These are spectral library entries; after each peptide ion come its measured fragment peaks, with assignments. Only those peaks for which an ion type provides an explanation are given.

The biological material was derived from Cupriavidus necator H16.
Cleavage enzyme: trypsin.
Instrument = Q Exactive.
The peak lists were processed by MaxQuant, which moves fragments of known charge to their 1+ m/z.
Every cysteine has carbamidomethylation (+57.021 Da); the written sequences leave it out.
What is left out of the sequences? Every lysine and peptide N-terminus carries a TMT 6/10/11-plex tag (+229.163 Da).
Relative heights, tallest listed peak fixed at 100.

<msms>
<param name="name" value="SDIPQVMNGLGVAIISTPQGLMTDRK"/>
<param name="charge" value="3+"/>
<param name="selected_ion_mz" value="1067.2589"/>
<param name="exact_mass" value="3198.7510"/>
<peaks>
  <peak mass_to_charge="101.072" I="10" ion="immonium Q"/>
  <peak mass_to_charge="226.120" I="14" ion="int(PQ)"/>
  <peak mass_to_charge="230.172" I="29" ion="intact tag"/>
  <peak mass_to_charge="376.277" I="10" ion="y1"/>
  <peak mass_to_charge="432.232" I="67" ion="b2"/>
  <peak mass_to_charge="532.380" I="30" ion="y2"/>
  <peak mass_to_charge="545.315" I="58" ion="b3"/>
  <peak mass_to_charge="770.427" I="39" ion="b5"/>
  <peak mass_to_charge="869.496" I="52" ion="b6"/>
  <peak mass_to_charge="1000.537" I="17" ion="b7"/>
  <peak mass_to_charge="1114.581" I="10" ion="b8"/>
  <peak mass_to_charge="1171.602" I="100" ion="b9"/>
  <peak mass_to_charge="1257.689" I="10" ion="y9-NH3"/>
  <peak mass_to_charge="1274.712" I="64" ion="y9"/>
  <peak mass_to_charge="1323.687" I="11" ion="b11-H2O"/>
  <peak mass_to_charge="1341.705" I="15" ion="b11"/>
  <peak mass_to_charge="1462.792" I="36" ion="y11"/>
  <peak mass_to_charge="1575.877" I="25" ion="y12"/>
  <peak mass_to_charge="1759.996" I="18" ion="y14"/>
  <peak mass_to_charge="2655.460" I="13" ion="y23"/>
  <peak mass_to_charge="3199.772" I="39" ion="parent"/>
</peaks>
</msms>
Est. probability: 0.99

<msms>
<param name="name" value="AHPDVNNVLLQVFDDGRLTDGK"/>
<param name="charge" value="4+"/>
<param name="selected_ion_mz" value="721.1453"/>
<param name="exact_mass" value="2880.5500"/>
<peaks>
  <peak mass_to_charge="101.072" I="6" ion="immonium Q"/>
  <peak mass_to_charge="110.072" I="9" ion="immonium H"/>
  <peak mass_to_charge="120.082" I="19" ion="immonium F"/>
  <peak mass_to_charge="213.089" I="10" ion="int(PD)"/>
  <peak mass_to_charge="230.172" I="29" ion="intact tag"/>
  <peak mass_to_charge="242.152" I="7" ion="int(LQ)"/>
  <peak mass_to_charge="301.209" I="14" ion="b1"/>
  <peak mass_to_charge="376.278" I="18" ion="y1"/>
  <peak mass_to_charge="410.274" I="8" ion="a2"/>
  <peak mass_to_charge="433.300" I="38" ion="y2"/>
  <peak mass_to_charge="438.269" I="48" ion="b2"/>
  <peak mass_to_charge="650.350" I="71" ion="b4"/>
  <peak mass_to_charge="749.419" I="24" ion="b5"/>
  <peak mass_to_charge="762.458" I="6" ion="y5"/>
  <peak mass_to_charge="863.463" I="49" ion="b6"/>
  <peak mass_to_charge="949.510" I="18" ion="a7"/>
  <peak mass_to_charge="960.480" I="17" ion="b7-NH3"/>
  <peak mass_to_charge="975.583" I="45" ion="y7"/>
  <peak mass_to_charge="977.506" I="100" ion="b7"/>
  <peak mass_to_charge="1048.579" I="14" ion="a8"/>
  <peak mass_to_charge="1059.550" I="8" ion="b8-NH3"/>
  <peak mass_to_charge="1076.575" I="48" ion="b8"/>
  <peak mass_to_charge="1090.612" I="24" ion="y8"/>
  <peak mass_to_charge="1189.656" I="8" ion="b9"/>
  <peak mass_to_charge="1205.644" I="7" ion="y9"/>
  <peak mass_to_charge="1352.707" I="29" ion="y10"/>
  <peak mass_to_charge="1451.778" I="32" ion="y11"/>
  <peak mass_to_charge="1562.813" I="18" ion="y12-NH3"/>
  <peak mass_to_charge="1579.833" I="29" ion="y12"/>
  <peak mass_to_charge="1692.919" I="42" ion="y13"/>
  <peak mass_to_charge="1806.005" I="41" ion="y14"/>
  <peak mass_to_charge="1905.064" I="6" ion="y15"/>
</peaks>
</msms>
Est. probability: 0.99